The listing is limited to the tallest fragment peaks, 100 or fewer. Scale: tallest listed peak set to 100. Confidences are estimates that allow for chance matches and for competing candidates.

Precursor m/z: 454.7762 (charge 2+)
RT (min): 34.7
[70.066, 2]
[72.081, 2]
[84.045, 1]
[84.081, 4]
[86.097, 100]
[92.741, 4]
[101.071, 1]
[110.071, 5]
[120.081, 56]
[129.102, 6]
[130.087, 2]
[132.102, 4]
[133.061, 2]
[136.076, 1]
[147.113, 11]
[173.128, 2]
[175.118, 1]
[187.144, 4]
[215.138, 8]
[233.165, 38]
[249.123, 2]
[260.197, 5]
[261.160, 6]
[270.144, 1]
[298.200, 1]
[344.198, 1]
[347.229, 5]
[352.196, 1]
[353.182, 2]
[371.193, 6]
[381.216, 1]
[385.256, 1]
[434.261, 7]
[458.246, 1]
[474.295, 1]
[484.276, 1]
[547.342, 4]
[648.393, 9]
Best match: LFTLSSIK, 0.99
PTMs: none
Matched intensity: 86%
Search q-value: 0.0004
Neutral mass: 907.538 Da
Interpreted peaks: 84.081: Imm-K-NH3, 86.097: Imm-L/I, 120.081: Imm-F, 129.102: y1-H2O, 130.087: y1-NH3, 147.113: y1, 187.144: TL-CO internal, 215.138: TL internal, 233.165: a2, 249.123: FT internal, 260.197: y2, 261.160: b2, 344.198: b3-H2O, 347.229: y3, 434.261: y4, 547.342: y5, 648.393: y6

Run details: Sample origin: Salmonella enterica subsp. enterica serovar Cerro. Sample details: strain: Cerro 87; material: cell lysate pull-down; medium: LB; treatment: PT-modified DNA probe B12 pull-down. The digestion used trypsin. The instrument was Q Exactive.